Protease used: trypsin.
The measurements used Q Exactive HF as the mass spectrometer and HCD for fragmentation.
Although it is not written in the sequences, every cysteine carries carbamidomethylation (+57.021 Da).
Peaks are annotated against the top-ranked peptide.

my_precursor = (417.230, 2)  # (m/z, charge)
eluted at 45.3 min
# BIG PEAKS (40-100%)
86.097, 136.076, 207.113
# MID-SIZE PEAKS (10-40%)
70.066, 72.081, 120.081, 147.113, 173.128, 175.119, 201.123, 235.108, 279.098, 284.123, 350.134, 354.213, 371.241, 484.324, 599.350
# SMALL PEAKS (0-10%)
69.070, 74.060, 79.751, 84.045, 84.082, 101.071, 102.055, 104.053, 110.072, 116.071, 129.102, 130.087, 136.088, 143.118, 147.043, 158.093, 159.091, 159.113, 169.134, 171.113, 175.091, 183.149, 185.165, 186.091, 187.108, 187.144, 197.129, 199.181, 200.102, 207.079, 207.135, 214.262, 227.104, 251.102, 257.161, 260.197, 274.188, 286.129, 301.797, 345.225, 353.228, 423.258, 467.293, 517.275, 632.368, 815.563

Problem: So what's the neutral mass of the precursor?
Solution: Subtract 1.00728 from the m/z and multiply the result by 2: 832.445 Da.

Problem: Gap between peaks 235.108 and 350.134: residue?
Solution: A gap of 115.026 fits aspartate (D), residue mass 115.027.

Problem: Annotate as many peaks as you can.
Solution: Imm-Y at 136.076; a2 at 207.113; Imm-L/I at 86.097; y3 at 371.241; y1 at 175.119; y4 at 484.324; y5 at 599.350; Imm-P at 70.066; Imm-V at 72.081; y3-NH3 at 354.213; b2 at 235.108; b3 at 350.134; int YD at 279.098; int PV at 197.129; int PV-CO at 169.134; y1-NH3 at 158.093; y3-H2O at 353.228; y2 at 274.188; y4-NH3 at 467.293; y2-NH3 at 257.161; int YD-CO at 251.102

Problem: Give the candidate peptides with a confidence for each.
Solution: AYDIPVR (prob. 0.99)